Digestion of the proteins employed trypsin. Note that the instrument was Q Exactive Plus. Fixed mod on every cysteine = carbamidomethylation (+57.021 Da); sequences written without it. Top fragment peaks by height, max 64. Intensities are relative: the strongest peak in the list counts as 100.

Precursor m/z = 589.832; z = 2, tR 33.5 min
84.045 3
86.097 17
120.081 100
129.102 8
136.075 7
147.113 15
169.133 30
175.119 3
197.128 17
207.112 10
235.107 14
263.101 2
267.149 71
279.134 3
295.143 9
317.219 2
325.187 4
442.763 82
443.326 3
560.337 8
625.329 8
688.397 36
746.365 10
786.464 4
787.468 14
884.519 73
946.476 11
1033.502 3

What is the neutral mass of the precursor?
The value is 1177.649 Da, the product of (m/z − 1.00728) and 2.

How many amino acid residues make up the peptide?
Number of residues: 10.

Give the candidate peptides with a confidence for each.
FFPVQTQALK 99%

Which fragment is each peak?
immonium Q-NH3 (84.045); immonium L/I (86.097); immonium F (120.081); y1-H2O (129.102); y1 (147.113); internal-PV-CO (169.133); internal-PV (197.128); a2 (267.149); b2 (295.143); internal-PVQ (325.187); y8++ (442.763); y5 (560.337); internal-PVQTQA (625.329); y6 (688.397); y7 (787.468); y8 (884.519)

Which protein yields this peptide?
Farnesoic acid O-methyl transferase domain-containing protein (NEZAVI_LOCUS3659, A0A9P0H3M0), residues 55 to 64.

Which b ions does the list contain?
b2.

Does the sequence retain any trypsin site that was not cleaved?
No missed cleavages.

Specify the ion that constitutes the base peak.
m/z 120.081 is labelled immonium F, which refers to the immonium ion of phenylalanine.